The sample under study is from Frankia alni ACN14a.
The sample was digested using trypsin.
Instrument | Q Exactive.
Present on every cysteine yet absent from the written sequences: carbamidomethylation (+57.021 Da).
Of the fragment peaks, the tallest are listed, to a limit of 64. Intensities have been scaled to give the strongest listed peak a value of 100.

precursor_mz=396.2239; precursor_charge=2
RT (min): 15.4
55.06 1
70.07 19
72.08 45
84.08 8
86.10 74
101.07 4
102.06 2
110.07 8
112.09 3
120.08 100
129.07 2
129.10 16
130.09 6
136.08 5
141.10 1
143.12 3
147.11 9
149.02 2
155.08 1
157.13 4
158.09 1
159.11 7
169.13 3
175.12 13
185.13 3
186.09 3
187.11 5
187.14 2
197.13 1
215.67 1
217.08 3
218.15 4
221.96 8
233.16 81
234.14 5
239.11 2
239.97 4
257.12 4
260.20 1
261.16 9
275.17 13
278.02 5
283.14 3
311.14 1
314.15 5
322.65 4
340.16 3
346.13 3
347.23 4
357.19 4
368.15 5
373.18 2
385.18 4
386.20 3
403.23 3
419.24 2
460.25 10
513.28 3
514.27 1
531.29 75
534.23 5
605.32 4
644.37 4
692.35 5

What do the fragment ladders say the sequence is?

Precursor record: m/z 396.2239 | charge 2+ | neutral mass 790.433 Da.

Start at 19.018 (water plus a proton) and follow the y series from the C-terminus:
y1 147.11: +128.09 = K
y2 218.15: +71.04 = A
y3 275.17: +57.02 = G
y4 403.23: +128.06 = Q
y5 460.25: +57.02 = G
y6 531.29: +71.04 = A
y7 644.37: +113.08 = L/I
From the last y ion up to MH+: 147.07 = F

The sequence assigned to this spectrum is FIAGQGAK, and its computed mass is 790.434 Da. The steps do not tell L from I, so the letters chosen there are not shown by the ladders.

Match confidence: 99%
Ion assignments:
120.08: immonium F
233.16: a2
531.29: y6
86.10: immonium L/I
129.10: y1-H2O
275.17: y3
460.25: y5
147.11: y1
261.16: b2
84.08: immonium K-NH3
130.09: y1-NH3
314.15: internal AGQG
157.13: internal IA-CO
644.37: y7
218.15: y2
101.07: immonium Q
257.12: internal AGQ
386.20: y4-NH3
403.23: y4
185.13: internal IA
186.09: internal GQ
129.07: internal AG
158.09: internal GQ-CO
514.27: y6-NH3